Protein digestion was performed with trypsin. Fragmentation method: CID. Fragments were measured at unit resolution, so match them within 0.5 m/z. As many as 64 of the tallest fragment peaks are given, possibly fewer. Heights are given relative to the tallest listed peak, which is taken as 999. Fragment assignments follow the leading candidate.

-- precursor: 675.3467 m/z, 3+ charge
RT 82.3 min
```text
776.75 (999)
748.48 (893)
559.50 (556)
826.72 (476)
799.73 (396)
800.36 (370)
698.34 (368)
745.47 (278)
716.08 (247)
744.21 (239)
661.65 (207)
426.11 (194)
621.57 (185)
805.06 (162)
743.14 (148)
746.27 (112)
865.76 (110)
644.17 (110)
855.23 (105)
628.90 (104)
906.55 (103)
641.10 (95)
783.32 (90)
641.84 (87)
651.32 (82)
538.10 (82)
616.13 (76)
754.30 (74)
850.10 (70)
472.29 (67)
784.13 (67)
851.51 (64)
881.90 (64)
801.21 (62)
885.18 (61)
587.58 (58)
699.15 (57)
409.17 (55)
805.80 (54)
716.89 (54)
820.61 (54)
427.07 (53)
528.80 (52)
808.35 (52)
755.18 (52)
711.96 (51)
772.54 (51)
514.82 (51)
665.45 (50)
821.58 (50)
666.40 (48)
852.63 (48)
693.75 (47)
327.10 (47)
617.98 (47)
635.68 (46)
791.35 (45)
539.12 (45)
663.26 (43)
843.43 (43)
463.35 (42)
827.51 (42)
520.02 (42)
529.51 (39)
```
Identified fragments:
409.17,y3
538.10,y4
651.32,y5
754.30,y6
855.23,y7
799.73,y14++
327.10,b4
426.11,b5
744.21,b15++
427.07,b5 iso1
Proposed sequence: AAIAVPSAPYDITCLESFR [80%]